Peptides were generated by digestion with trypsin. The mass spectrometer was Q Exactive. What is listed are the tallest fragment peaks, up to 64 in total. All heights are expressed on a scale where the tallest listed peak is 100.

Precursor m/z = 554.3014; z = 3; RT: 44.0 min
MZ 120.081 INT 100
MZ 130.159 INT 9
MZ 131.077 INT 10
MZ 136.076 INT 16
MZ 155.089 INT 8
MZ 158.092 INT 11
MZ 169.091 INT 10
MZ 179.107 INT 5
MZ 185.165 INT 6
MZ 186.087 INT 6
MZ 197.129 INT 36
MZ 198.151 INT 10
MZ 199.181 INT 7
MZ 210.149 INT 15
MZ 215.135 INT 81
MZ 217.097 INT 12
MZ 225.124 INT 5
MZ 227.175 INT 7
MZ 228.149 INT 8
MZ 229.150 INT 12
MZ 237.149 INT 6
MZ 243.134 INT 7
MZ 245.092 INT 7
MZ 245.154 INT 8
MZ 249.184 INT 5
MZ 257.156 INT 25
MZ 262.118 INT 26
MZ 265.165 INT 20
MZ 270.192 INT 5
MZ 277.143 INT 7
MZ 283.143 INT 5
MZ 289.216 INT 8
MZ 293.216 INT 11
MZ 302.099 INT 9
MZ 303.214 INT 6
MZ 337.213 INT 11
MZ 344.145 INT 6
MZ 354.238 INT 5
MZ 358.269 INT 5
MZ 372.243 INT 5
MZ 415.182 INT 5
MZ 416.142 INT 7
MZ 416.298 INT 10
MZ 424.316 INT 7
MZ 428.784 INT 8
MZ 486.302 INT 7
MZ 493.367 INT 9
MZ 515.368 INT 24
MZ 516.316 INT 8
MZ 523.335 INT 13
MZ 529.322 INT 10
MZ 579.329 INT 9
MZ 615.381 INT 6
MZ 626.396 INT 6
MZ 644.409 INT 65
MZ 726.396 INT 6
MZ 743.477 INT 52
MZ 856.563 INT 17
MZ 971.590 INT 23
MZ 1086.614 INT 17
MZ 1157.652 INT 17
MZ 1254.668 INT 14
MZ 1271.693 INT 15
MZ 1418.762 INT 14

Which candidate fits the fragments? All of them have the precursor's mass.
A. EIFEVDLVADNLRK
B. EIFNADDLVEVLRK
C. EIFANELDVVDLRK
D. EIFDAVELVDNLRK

B = EIFNADDLVEVLRK. Matches (b and y ions) = 5 for A, 16 for B, 6 for C and 5 for D.

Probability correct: 99%
Peaks accounted for:
  120.081 immonium F
  158.092 int NA-CO
  186.087 int NA
  225.124 b2-H2O
  243.134 b2
  262.118 int FN
  270.192 int LR
  302.099 int ADD
  303.214 y2
  344.145 int DDL
  372.243 y6^2+
  415.182 int ADDL
  416.142 int NADD
  416.298 y3
  428.784 y7^2+
  486.302 y8^2+
  515.368 y4
  579.329 y10^2+
  626.396 y5-H2O
  644.409 y5
  743.477 y6
  856.563 y7
  971.590 y8
  1086.614 y9
  1157.652 y10
  1254.668 y11-NH3
  1271.693 y11
  1418.762 y12